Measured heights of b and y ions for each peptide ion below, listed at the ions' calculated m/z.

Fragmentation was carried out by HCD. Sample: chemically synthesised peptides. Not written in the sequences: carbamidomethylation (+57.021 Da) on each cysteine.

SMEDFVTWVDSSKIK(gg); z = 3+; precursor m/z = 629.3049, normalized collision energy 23
mz:219.080 int:26 <b2>
mz:261.156 int:18 <y1>
mz:338.703 int:3 <y5++>
mz:348.122 int:6 <b3>
mz:374.240 int:8 <y2>
mz:396.217 int:7 <y6++>
mz:445.751 int:11 <y7++>
mz:463.149 int:5 <b4>
mz:502.335 int:6 <y3>
mz:538.790 int:11 <y8++>
mz:589.314 int:8 <y9++>
mz:589.367 int:8 <y4>
mz:610.218 int:7 <b5>
mz:638.848 int:6 <y10++>
mz:676.399 int:24 <y5>
mz:709.286 int:15 <b6>
mz:712.383 int:11 <y11++>
mz:769.896 int:17 <y12++>
mz:791.426 int:100 <y6>
mz:810.334 int:15 <b7>
mz:834.417 int:76 <y13++>
mz:890.494 int:28 <y7>
mz:899.938 int:2 <y14++>
mz:996.413 int:16 <b8>
mz:1076.573 int:8 <y8>
mz:1177.621 int:6 <y9>
mz:1276.690 int:2 <y10>

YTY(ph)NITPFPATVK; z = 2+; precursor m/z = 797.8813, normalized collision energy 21
mz:147.113 int:5 <y1>
mz:246.181 int:3 <y2>
mz:265.118 int:8 <b2>
mz:347.229 int:4 <y3>
mz:508.148 int:6 <b3>
mz:515.319 int:19 <y5>
mz:622.191 int:11 <b4>
mz:662.387 int:3 <y6>
mz:665.826 int:6 <y11++>
mz:716.350 int:8 <y12++>
mz:735.275 int:58 <b5>
mz:759.440 int:86 <y7>
mz:836.323 int:38 <b6>
mz:860.488 int:100 <y8>
mz:973.572 int:9 <y9>
mz:1080.444 int:10 <b8>
mz:1087.615 int:9 <y10>
mz:1248.534 int:3 <b10>
mz:1330.644 int:11 <y11>
mz:1448.650 int:3 <b12>

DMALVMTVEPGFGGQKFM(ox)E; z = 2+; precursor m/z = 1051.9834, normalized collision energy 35
mz:148.060 int:1 <y1>
mz:247.075 int:32 <b2>
mz:295.096 int:6 <y2>
mz:318.112 int:100 <b3>
mz:431.196 int:52 <b4>
mz:442.164 int:3 <y3>
mz:530.264 int:23 <b5>
mz:557.255 int:2 <y10++>
mz:570.259 int:11 <y4>
mz:661.305 int:4 <b6>
mz:698.318 int:2 <y5>
mz:755.339 int:4 <y6>
mz:762.352 int:3 <b7>
mz:812.361 int:7 <y7>
mz:959.429 int:2 <y8>
mz:1016.451 int:3 <y9>
mz:1113.503 int:29 <y10>
mz:1242.546 int:4 <y11>
mz:1341.614 int:1 <y12>

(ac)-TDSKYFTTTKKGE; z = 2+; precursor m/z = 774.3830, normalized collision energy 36
mz:148.060 int:3 <y1>
mz:205.082 int:4 <y2>
mz:259.092 int:10 <b2>
mz:333.177 int:100 <y3>
mz:346.124 int:23 <b3>
mz:461.272 int:35 <y4>
mz:474.219 int:12 <b4>
mz:537.777 int:2 <y9++>
mz:562.320 int:17 <y5>
mz:601.824 int:4 <y10++>
mz:637.283 int:36 <b5>
mz:645.340 int:8 <y11++>
mz:663.367 int:15 <y6>
mz:672.346 int:6 <b11++>
mz:700.856 int:2 <b12++>
mz:702.854 int:2 <y12++>
mz:764.415 int:25 <y7>
mz:784.351 int:8 <b6>
mz:885.399 int:1 <b7>
mz:911.483 int:19 <y8>
mz:1074.547 int:21 <y9>
mz:1202.642 int:3 <y10>
mz:1215.589 int:2 <b10>
mz:1289.674 int:1 <y11>

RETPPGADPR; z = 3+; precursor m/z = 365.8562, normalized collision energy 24
mz:175.119 int:5 <y1>
mz:194.103 int:2 <y3++>
mz:242.629 int:6 <b4++>
mz:272.172 int:100 <y2>
mz:286.151 int:5 <b2>
mz:319.666 int:1 <b6++>
mz:355.185 int:4 <y7++>
mz:387.199 int:81 <y3>
mz:458.236 int:2 <y4>
mz:484.251 int:1 <b4>
mz:515.257 int:21 <y5>
mz:612.310 int:26 <y6>
mz:638.326 int:11 <b6>
mz:709.363 int:2 <y7>